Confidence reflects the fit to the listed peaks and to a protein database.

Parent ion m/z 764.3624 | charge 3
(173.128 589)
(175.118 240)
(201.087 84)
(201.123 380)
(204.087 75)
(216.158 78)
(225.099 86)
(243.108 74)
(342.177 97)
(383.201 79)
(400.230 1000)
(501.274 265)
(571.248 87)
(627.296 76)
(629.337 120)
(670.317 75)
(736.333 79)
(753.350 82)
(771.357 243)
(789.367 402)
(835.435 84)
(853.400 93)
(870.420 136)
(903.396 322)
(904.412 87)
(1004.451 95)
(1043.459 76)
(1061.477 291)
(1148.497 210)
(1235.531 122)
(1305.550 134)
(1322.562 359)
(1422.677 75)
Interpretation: SIAEQNQVVSSSGTNC[+57.0215]QTPQR
Conf.: 99%
PTMs: carbamidomethylation on C16
Precursor error: +2.0 ppm
Intensity explained: 87%
Backbone bonds with an ion: 14 of 20
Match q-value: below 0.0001
Neutral mass: 2290.065 Da
Order taken from the database: S1-I2, A3-Q7, P19-Q20
Identified fragments:
ion	m/z
a(2)	173.13
y(1)	175.12
internal AE	201.09
b(2)	201.12
internal QN	243.11
internal NQV	342.18
y(3)-NH3	383.20
y(3)	400.23
y(4)	501.27
y(5)	629.34
b(7)-H2O	753.35
b(7)	771.36
y(6)	789.37
b(8)-NH3	853.40
b(8)	870.42
y(7)	903.40
y(8)	1004.45
y(9)-H2O	1043.46
y(9)	1061.48
y(10)	1148.50
y(11)	1235.53
y(12)-NH3	1305.55
y(12)	1322.56

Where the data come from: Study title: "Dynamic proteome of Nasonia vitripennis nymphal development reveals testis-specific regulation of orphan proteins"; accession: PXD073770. The origin of the sample is Nasonia vitripennis. Digestion protease: trypsin. Data were collected on Q Exactive HF.